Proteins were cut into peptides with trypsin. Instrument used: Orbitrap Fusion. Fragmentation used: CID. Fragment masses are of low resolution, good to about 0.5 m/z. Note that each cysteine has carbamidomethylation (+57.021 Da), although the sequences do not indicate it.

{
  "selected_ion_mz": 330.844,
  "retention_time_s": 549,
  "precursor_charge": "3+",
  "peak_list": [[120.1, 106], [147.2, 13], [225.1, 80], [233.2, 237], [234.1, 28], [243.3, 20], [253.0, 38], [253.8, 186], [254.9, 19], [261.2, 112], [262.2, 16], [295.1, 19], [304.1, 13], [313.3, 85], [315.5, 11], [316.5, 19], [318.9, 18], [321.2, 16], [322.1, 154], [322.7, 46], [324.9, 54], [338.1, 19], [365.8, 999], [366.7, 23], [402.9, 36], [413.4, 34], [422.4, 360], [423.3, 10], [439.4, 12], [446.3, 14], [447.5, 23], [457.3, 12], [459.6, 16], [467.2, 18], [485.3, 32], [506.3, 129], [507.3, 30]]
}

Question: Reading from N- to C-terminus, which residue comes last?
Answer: It is arginine (R).

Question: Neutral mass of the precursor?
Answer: 989.510 Da, the result of (m/z minus 1.00728) times 3.

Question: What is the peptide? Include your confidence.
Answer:
1) FLSHPAYR (confident)

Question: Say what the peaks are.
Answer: F immonium = 120.1 | a2 = 233.2 | y4^2+ = 253.8 | b2 = 261.2 | y5^2+ = 322.1 | precursor-H2O^3+ = 324.9 | y6^2+ = 365.8 | y7-H2O^2+ = 413.4 | y7^2+ = 422.4 | b4 = 485.3 | y4 = 506.3 | y4 M+1 = 507.3

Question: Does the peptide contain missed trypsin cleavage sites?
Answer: It has none.

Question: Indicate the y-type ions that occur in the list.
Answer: y4, y5, y6 and y7.

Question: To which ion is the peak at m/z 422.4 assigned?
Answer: The peak at m/z 422.4 comes from y7^2+, that is, the last 7 residues (LSHPAYR), charge 2+.

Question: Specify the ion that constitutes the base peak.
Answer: mz=365.8; ion=y6^2+; description=the last 6 residues (SHPAYR), charge 2+